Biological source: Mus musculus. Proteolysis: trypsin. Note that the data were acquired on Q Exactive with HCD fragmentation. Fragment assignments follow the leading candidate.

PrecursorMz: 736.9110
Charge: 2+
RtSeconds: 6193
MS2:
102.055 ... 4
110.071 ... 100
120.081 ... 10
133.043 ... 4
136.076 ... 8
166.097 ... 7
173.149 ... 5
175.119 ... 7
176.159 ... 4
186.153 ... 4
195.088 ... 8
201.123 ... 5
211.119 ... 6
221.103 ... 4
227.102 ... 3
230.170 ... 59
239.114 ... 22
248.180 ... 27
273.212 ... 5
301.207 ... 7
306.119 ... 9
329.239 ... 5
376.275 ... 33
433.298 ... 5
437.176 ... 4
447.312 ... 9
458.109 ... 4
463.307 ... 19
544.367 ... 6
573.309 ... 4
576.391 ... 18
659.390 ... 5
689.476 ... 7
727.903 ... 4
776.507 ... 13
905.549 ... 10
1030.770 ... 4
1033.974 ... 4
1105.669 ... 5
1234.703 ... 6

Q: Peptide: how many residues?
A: Residue count: 11.

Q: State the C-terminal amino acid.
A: Lysine, written K.

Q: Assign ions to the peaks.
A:
376.28,y1
463.31,y2
576.39,y3
689.48,y4
776.51,y5
905.55,y6
1105.67,y8
1234.70,y9
239.11,b2
221.10,b2-H2O
437.18,b4-H2O
211.12,a2
727.90,parent-H2O++
201.12,internal SL
102.06,imm(E)
110.07,imm(H)
230.17,whole tag

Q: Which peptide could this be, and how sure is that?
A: HTESLESLLSK(tmt) - 99%

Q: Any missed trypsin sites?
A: Zero.

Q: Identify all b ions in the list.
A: b2.